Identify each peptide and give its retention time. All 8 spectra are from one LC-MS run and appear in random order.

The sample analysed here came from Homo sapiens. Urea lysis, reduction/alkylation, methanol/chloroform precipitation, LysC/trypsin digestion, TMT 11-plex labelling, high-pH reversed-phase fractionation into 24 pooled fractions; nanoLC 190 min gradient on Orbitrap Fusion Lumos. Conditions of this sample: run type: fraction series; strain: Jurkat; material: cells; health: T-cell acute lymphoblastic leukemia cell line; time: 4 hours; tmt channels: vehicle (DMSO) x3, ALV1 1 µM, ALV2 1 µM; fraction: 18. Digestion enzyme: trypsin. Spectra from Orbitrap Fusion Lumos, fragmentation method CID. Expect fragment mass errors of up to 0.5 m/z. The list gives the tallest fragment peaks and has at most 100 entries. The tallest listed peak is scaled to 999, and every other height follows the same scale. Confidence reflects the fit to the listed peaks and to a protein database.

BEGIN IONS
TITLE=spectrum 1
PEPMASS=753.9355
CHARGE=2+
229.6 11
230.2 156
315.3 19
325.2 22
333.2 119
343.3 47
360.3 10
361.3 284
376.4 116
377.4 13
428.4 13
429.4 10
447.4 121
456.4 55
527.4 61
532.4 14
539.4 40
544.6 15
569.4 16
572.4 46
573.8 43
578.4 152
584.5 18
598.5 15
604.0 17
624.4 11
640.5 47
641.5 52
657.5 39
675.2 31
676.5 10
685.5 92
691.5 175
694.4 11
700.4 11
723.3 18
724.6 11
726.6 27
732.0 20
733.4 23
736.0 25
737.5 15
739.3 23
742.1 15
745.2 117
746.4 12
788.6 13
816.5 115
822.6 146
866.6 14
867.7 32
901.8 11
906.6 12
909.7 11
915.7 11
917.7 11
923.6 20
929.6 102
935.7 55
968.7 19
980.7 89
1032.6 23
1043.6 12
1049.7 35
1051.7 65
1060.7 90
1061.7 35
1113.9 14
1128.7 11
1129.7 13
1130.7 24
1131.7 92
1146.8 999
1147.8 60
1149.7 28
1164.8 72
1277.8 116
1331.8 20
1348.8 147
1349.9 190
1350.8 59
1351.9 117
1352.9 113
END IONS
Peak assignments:
| m/z | ion |
|---|---|
| 333.2 | a1 |
| 361.3 | b1 |
| 376.4 | y1 |
| 377.4 | y1 isotope |
| 447.4 | y2 |
| 572.4 | b3 |
| 573.8 | y8++ |
| 578.4 | y3 |
| 657.5 | a4 |
| 685.5 | b4 |
| 691.5 | y4 |
| 745.2 | parent-H2O++ |
| 816.5 | b5 |
| 822.6 | y5 |
| 929.6 | b6 |
| 935.7 | y6 |
| 1049.7 | y7 |
| 1060.7 | b7 |
| 1061.7 | b7 isotope |
| 1131.7 | b8 |
| 1146.8 | y8 |
| 1147.8 | y8 isotope |
Leading candidate: [TMT6plex]-MPNLMLMAK[TMT6plex]
P(correct): 99%
Other contenders: none
Elution time: 184.1 minutes

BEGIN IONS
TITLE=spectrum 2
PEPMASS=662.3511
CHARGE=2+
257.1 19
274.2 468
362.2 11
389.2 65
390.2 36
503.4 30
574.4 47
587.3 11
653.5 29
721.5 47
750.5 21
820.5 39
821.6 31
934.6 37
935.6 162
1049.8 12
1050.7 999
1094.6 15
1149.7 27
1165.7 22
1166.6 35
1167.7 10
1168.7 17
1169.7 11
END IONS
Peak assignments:
| m/z | ion |
|---|---|
| 274.2 | y2 |
| 389.2 | y3 |
| 390.2 | b1 |
| 503.4 | b2 |
| 574.4 | b3 |
| 653.5 | parent-H2O++ |
| 721.5 | b4 |
| 750.5 | y6 |
| 820.5 | b5 |
| 934.6 | y8 |
| 935.6 | b6 |
| 1050.7 | b7 |
| 1149.7 | b8 |
Leading candidate: [TMT6plex]-C[Carbamidomethyl]LAFVDDVR
P(correct): 99%
Other contenders: none
Elution time: 98.9 minutes

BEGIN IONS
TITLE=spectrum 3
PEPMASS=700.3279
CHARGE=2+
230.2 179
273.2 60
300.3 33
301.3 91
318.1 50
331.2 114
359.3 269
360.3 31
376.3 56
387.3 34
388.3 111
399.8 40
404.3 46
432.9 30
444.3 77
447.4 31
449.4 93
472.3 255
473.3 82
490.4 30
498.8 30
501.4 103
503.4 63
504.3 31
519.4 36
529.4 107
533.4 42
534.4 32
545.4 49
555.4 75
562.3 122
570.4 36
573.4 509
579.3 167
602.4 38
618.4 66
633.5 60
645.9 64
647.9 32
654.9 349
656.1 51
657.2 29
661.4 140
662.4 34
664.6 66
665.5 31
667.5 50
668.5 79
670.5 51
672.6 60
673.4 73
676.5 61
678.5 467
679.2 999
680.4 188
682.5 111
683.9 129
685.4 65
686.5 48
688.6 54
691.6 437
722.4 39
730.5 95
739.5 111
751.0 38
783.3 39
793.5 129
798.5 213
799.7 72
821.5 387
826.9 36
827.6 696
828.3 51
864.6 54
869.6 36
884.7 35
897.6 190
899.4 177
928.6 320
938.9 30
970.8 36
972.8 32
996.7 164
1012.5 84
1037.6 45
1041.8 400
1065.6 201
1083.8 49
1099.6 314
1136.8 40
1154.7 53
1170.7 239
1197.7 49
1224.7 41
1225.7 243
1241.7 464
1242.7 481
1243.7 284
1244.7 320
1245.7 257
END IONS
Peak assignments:
| m/z | ion |
|---|---|
| 273.2 | a1 |
| 301.3 | b1 |
| 388.3 | b2 |
| 501.4 | b3 |
| 562.3 | y4-NH3 |
| 579.3 | y4 |
| 633.5 | a4 |
| 661.4 | b4 |
| 662.4 | b4 isotope |
| 691.6 | parent-H2O++ |
| 722.4 | y5-NH3 |
| 739.5 | y5 |
| 793.5 | a5 |
| 821.5 | b5 |
| 899.4 | y6 |
| 1012.5 | y7 |
| 1037.6 | a7 |
| 1065.6 | b7 |
| 1099.6 | y8 |
| 1225.7 | b8 |
Leading candidate: [TMT6plex]-ASLC[Carbamidomethyl]C[Carbamidomethyl]PFC[Carbamidomethyl]R
P(correct): 99%
Other contenders: none
Elution time: 64.1 minutes

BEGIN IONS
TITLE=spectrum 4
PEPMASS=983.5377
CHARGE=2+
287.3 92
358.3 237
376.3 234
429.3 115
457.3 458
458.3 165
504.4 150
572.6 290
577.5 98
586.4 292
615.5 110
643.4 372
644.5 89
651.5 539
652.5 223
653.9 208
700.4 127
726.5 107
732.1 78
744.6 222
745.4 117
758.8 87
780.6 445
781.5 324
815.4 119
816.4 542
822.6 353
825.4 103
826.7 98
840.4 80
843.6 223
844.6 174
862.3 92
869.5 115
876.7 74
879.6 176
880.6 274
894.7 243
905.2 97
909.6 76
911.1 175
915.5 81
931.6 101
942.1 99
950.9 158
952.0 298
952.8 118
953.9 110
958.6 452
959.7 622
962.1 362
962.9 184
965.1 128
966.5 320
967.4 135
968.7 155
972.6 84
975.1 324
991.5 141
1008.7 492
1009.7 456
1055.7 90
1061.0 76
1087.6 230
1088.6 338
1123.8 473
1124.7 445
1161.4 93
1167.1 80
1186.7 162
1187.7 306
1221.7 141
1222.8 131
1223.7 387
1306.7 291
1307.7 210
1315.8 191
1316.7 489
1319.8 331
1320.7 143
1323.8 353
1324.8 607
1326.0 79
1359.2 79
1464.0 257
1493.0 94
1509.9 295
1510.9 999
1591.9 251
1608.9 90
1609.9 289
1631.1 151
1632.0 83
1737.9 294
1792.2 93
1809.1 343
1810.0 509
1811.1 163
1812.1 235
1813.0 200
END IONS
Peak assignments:
| m/z | ion |
|---|---|
| 287.3 | b1 |
| 358.3 | b2 |
| 376.3 | y1 |
| 429.3 | a3 |
| 457.3 | b3 |
| 458.3 | b3 isotope |
| 504.4 | y2 |
| 615.5 | a4 |
| 643.4 | b4 |
| 644.5 | b4 isotope |
| 651.5 | y3 |
| 652.5 | y3 isotope |
| 726.5 | b5-H2O |
| 732.1 | b11++ |
| 744.6 | b5 |
| 745.4 | b5 isotope |
| 780.6 | y4 |
| 843.6 | b6 |
| 879.6 | y5 |
| 958.6 | b7 |
| 1008.7 | y6 |
| 1087.6 | b8 |
| 1123.8 | y7 |
| 1186.7 | b9 |
| 1222.8 | y8 |
| 1315.8 | b10 |
| 1323.8 | y9 |
| 1509.9 | y10 |
| 1591.9 | y11-NH3 |
| 1608.9 | y11 |
Leading candidate: [TMT6plex]-GAVWTVDEVEFQK[TMT6plex]
P(correct): 99%
Other contenders: none
Elution time: 160.5 minutes

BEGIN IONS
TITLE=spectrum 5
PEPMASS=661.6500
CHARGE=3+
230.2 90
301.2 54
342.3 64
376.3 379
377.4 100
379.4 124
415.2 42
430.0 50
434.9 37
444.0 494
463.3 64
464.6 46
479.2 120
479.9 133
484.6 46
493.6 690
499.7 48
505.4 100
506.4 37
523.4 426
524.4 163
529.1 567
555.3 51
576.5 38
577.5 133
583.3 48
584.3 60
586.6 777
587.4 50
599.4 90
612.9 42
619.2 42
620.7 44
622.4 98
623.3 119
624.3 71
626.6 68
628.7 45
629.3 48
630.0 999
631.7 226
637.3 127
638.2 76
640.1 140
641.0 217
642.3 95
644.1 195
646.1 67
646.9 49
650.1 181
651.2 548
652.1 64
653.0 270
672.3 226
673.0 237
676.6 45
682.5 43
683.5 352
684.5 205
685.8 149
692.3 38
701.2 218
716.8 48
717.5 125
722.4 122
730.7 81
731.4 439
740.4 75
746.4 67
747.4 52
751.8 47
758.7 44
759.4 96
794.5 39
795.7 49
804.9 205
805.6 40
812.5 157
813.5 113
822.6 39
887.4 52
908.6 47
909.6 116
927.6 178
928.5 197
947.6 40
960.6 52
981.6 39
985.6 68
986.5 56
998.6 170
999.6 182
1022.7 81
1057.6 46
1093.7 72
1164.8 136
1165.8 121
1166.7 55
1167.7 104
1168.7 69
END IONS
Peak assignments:
| m/z | ion |
|---|---|
| 376.3 | y1 |
| 377.4 | y1 isotope |
| 379.4 | b5++ |
| 444.0 | b6++ |
| 493.6 | b7++ |
| 505.4 | y2-H2O |
| 523.4 | y2 |
| 524.4 | y2 isotope |
| 529.1 | b8++ |
| 555.3 | b3 |
| 577.5 | b9-H2O++ |
| 586.6 | b9++ |
| 651.2 | b10++ |
| 683.5 | y3 |
| 684.5 | y3 isotope |
| 730.7 | b11++ |
| 794.5 | y4-H2O |
| 812.5 | y4 |
| 927.6 | y5 |
| 981.6 | y6-NH3 |
| 985.6 | b7 |
| 998.6 | y6 |
Leading candidate: [TMT6plex]-MGHSDEVADEC[Carbamidomethyl]FK[TMT6plex]
P(correct): 99%
Other contenders: none
Elution time: 52.8 minutes

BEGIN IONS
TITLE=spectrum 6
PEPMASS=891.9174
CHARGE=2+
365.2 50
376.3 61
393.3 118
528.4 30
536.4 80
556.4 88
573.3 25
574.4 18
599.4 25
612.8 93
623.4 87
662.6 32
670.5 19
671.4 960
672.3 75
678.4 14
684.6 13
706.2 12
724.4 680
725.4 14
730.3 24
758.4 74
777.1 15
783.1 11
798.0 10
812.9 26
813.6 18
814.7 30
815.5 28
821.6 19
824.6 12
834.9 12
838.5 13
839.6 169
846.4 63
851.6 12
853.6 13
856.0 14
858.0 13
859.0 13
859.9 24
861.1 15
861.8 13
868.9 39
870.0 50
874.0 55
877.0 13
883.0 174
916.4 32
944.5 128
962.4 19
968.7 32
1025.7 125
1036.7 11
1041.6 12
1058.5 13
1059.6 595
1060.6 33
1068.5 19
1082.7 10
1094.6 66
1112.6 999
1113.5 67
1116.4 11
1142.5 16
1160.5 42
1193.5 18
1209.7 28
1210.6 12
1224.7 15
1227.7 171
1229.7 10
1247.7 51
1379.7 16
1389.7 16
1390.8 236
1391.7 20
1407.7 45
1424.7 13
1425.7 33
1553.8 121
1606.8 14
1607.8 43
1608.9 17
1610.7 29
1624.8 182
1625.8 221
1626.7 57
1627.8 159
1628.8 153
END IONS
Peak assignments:
| m/z | ion |
|---|---|
| 365.2 | a1 |
| 376.3 | y1 |
| 393.3 | b1 |
| 528.4 | a2 |
| 536.4 | y2 |
| 556.4 | b2 |
| 623.4 | y3 |
| 671.4 | b3 |
| 672.3 | b3 isotope |
| 724.4 | y4 |
| 725.4 | y4 isotope |
| 758.4 | b4 |
| 815.5 | b5 |
| 839.6 | y5 |
| 883.0 | parent-H2O++ |
| 916.4 | a6 |
| 944.5 | b6 |
| 968.7 | y6 |
| 1025.7 | y7 |
| 1059.6 | b7 |
| 1060.6 | b7 isotope |
| 1094.6 | y8-H2O |
| 1112.6 | y8 |
| 1113.5 | y8 isotope |
| 1160.5 | b8 |
| 1209.7 | y9-H2O |
| 1227.7 | y9 |
| 1247.7 | b9 |
| 1390.8 | y10 |
| 1391.7 | y10 isotope |
| 1407.7 | b10 |
Leading candidate: [TMT6plex]-YYDSGEDTSC[Carbamidomethyl]K[TMT6plex]
P(correct): 99%
Other contenders: none
Elution time: 33.2 minutes

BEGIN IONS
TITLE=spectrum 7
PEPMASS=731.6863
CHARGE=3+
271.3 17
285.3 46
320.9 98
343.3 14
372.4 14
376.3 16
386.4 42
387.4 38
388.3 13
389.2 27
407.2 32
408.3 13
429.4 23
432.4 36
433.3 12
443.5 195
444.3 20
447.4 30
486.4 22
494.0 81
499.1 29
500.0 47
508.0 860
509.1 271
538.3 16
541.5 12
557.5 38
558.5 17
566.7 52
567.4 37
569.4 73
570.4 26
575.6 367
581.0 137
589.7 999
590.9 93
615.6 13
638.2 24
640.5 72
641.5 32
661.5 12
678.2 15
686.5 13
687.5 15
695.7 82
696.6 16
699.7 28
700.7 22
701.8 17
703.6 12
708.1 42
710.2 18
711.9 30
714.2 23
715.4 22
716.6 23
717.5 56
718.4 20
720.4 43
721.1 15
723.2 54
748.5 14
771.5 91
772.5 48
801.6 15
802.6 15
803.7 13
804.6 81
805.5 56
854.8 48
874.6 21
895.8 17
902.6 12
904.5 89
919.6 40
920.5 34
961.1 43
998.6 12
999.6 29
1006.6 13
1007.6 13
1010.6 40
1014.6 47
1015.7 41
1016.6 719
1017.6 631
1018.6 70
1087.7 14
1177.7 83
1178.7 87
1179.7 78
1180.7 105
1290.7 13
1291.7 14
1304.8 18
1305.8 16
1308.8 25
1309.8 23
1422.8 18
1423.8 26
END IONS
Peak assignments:
| m/z | ion |
|---|---|
| 285.3 | b3++ |
| 320.9 | b4++ |
| 386.4 | b5++ |
| 432.4 | b2 |
| 433.3 | b2 isotope |
| 443.5 | b6++ |
| 486.4 | y4 |
| 508.0 | b7++ |
| 557.5 | y5 |
| 558.5 | y5 isotope |
| 569.4 | b3 |
| 570.4 | b3 isotope |
| 589.7 | b8++ |
| 640.5 | b4 |
| 641.5 | b4 isotope |
| 695.7 | b10++ |
| 711.9 | y12++ |
| 717.5 | y6 |
| 718.4 | y6 isotope |
| 771.5 | b5 |
| 772.5 | b5 isotope |
| 804.6 | y7 |
| 919.6 | y8 |
| 999.6 | y9-NH3 |
| 1014.6 | b7 |
| 1016.6 | y9 |
| 1177.7 | b8 |
| 1308.8 | y11 |
| 1309.8 | y11 isotope |
| 1422.8 | y12 |
Leading candidate: [TMT6plex]-MAHAMNEYPDSC[Carbamidomethyl]AVLVR
P(correct): 99%
Other contenders: none
Elution time: 80.1 minutes

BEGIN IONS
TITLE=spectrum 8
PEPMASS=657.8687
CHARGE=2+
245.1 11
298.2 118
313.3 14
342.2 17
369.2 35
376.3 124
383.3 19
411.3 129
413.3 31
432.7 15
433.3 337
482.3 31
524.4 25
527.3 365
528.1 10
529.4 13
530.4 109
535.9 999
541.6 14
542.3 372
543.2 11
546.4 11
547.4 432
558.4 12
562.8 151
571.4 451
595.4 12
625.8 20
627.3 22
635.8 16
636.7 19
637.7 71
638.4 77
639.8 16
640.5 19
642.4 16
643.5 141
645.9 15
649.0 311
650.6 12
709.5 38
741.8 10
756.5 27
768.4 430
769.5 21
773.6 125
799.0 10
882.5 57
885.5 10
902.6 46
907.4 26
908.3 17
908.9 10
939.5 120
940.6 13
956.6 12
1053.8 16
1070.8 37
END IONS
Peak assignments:
| m/z | ion |
|---|---|
| 376.3 | y1 |
| 413.3 | b4 |
| 433.3 | y2 |
| 524.4 | b5-H2O |
| 530.4 | y3-NH3 |
| 535.9 | y8++ |
| 542.3 | b5 |
| 543.2 | b5 isotope |
| 547.4 | y3 |
| 571.4 | y9++ |
| 627.3 | a6 |
| 638.4 | b6-NH3 |
| 643.5 | y4-NH3 |
| 649.0 | parent-H2O++ |
| 756.5 | y5-NH3 |
| 768.4 | b7 |
| 769.5 | b7 isotope |
| 773.6 | y5 |
| 882.5 | b8 |
| 902.6 | y6 |
| 939.5 | b9 |
| 940.6 | b9 isotope |
| 1070.8 | y8 |
Leading candidate: [Acetyl]-MAPAEILNGK[TMT6plex]
P(correct): 99%
Other contenders: none
Elution time: 153.3 minutes